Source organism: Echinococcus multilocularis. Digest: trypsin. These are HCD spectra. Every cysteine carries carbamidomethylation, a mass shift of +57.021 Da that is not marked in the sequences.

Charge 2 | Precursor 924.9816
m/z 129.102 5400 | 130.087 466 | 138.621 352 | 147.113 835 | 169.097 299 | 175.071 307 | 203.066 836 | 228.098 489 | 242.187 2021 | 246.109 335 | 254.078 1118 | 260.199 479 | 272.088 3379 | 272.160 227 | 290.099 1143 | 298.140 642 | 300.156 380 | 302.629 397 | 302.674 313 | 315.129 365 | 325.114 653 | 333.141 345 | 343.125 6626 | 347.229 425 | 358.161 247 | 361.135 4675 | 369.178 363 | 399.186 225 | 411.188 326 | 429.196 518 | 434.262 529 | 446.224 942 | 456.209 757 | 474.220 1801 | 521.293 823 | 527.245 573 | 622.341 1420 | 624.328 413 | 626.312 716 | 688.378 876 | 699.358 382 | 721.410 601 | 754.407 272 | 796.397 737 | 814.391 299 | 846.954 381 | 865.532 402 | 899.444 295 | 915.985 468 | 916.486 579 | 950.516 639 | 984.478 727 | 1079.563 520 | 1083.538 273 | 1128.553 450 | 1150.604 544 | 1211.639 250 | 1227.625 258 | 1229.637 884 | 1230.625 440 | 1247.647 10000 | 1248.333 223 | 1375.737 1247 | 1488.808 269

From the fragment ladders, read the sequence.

Precursor neutral mass is 1847.949 Da (m/z 924.9816, charge state 2+).

From a start of water plus a proton (19.018), the y ions read from the C-terminal end:
y1 147.113: +128.095 = K
y2 260.199: +113.086 = L/I
y3 347.229: +87.030 = S
y4 434.262: +87.033 = S
y5 521.293: +87.031 = S
y6 622.341: +101.048 = T
y7 721.410: +99.069 = V
y9 950.516: +229.106 = a gap, perhaps Q + T
y10 1079.563: +129.047 = E
y11 1150.604: +71.041 = A
y12 1247.647: +97.043 = P
y13 1375.737: +128.090 = K
From the last y ion to the whole peptide (MH+): 473.22 = an unread stretch

For the b series, read from the N-terminus and start from a proton (1.007):
b2 203.066: +202.059 = a gap, perhaps A + M, or D + S
b3 290.099: +87.033 = S
b4 361.135: +71.036 = A
b5 474.220: +113.085 = L/I
b? 899.444: +425.224 = an unread stretch
b? 1128.553: +229.109 = a gap, perhaps Q + T
b? 1227.625: +99.072 = V

Sequence with mass gaps: <gap 202.059>SALKPAE<gap 229.109>VTSSSLK. L stands for leucine or isoleucine, which have the same mass.

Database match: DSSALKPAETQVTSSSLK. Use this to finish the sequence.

202.059 Da is DS, whose residues add up to 202.059.
229.109 Da is TQ, whose residues add up to 229.106.
Calculated mass 1847.948 Da; observed 1847.949 Da.

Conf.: 99%
Assignments:
129.102	y_1-H2O
130.087	y_1-NH3
147.113	y_1
169.097	int PA
175.071	a_2
203.066	b_2
228.098	int SSA-H2O
242.187	y_2-H2O
246.109	int SSA
260.199	y_2
272.088	b_3-H2O
272.160	int SAL
290.099	b_3
298.140	int PAE
333.141	a_4
343.125	b_4-H2O
347.229	y_3
361.135	b_4
399.186	int PAET
434.262	y_4
446.224	a_5
456.209	b_5-H2O
474.220	b_5
521.293	y_5
527.245	int PAETQ
622.341	y_6
624.328	y_12²⁺
626.312	int PAETQV
688.378	y_13²⁺
721.410	y_7
899.444	b_9
915.985	prec-H2O²⁺
916.486	prec-H2O²⁺ isotope
950.516	y_9
1079.563	y_10
1128.553	b_11
1150.604	y_11
1227.625	b_12
1229.637	y_12-H2O
1230.625	y_12-NH3
1247.647	y_12
1375.737	y_13